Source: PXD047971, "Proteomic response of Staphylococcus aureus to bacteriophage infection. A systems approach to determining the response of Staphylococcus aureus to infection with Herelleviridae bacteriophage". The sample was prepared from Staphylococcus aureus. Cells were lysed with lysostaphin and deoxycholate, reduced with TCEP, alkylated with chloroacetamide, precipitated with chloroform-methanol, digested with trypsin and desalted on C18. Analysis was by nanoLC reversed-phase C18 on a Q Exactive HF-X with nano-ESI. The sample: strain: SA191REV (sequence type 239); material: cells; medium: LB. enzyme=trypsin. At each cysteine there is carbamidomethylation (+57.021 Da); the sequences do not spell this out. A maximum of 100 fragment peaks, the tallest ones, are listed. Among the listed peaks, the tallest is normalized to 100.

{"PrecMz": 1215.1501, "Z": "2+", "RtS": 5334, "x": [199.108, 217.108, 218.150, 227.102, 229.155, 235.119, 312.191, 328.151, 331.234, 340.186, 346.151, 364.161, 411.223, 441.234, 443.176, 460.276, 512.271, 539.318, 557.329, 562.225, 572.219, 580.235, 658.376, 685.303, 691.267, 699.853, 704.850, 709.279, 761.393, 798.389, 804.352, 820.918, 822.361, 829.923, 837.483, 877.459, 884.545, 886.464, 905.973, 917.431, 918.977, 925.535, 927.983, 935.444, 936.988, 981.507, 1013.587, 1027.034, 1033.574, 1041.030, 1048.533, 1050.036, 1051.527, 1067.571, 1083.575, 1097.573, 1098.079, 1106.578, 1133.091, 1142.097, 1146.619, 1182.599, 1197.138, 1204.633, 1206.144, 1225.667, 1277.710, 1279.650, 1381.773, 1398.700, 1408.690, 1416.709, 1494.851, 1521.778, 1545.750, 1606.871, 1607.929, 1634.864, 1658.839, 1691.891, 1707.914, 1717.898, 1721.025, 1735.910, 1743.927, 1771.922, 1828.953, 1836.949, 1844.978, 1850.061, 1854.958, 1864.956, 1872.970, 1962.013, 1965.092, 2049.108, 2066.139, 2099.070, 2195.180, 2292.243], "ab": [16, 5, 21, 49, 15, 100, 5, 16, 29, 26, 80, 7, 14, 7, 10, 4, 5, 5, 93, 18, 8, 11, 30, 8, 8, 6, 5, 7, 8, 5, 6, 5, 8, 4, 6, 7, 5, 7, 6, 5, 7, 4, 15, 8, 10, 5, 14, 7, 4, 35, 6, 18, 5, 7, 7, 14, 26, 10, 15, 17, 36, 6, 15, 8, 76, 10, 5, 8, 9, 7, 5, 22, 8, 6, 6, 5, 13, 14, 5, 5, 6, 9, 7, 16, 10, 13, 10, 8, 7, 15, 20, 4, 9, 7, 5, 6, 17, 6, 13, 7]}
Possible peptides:
1) HPETDEIIIRPDELITPEIAK: 0.99
Modifications: none | Formula: C108H177N27O36 | Error: +0.3 ppm | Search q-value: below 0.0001
Explained peaks: 199.11 = int(TP); 217.11 = b2-H2O; 218.15 = y2; 227.10 = int(PE); 235.12 = b2; 312.19 = int(ITP); 328.15 = int(PET); 331.23 = y3; 340.19 = int(PEI); 346.15 = b3-H2O; 364.16 = b3; 411.22 = int(PEIA); 441.23 = int(ITPE); 443.18 = int(PETD); 460.28 = y4; 539.32 = y5-H2O; 557.33 = y5; 562.23 = b5-H2O; 572.22 = int(PETDE); 580.24 = b5; 658.38 = y6; 685.30 = int(PETDEI); 691.27 = b6-H2O; 699.85 = b12-H2O++; 709.28 = b6; 804.35 = b7-H2O; 820.92 = b14-H2O++; 822.36 = b7; 829.92 = b14++; 877.46 = b15-H2O++; 884.55 = y8; 886.46 = b15++; 917.43 = b8-H2O; 925.54 = y16++; 927.98 = b16-H2O++; 935.44 = b8; 936.99 = b16++; 1013.59 = y9; 1033.57 = y18++; 1041.03 = b18-H2O++; 1048.53 = b9; 1050.04 = b18++; 1097.57 = b19-H2O++; 1098.08 = b19-H2O++ isotope; 1106.58 = b19++; 1133.09 = b20-H2O++; 1142.10 = b20++; 1146.62 = y20++; 1204.63 = b10; 1206.14 = precursor-H2O++; 1225.67 = y11; 1381.77 = y12; 1398.70 = b12-H2O; 1416.71 = b12; 1494.85 = y13; 1545.75 = b13; 1607.93 = y14; 1658.84 = b14; 1721.03 = y15; 1743.93 = a15; 1771.92 = b15; 1844.98 = a16; 1850.06 = y16; 1854.96 = b16-H2O; 1872.97 = b16; 1965.09 = y17; 2049.11 = y18-NH3; 2066.14 = y18; 2099.07 = b18; 2195.18 = y19; 2292.24 = y20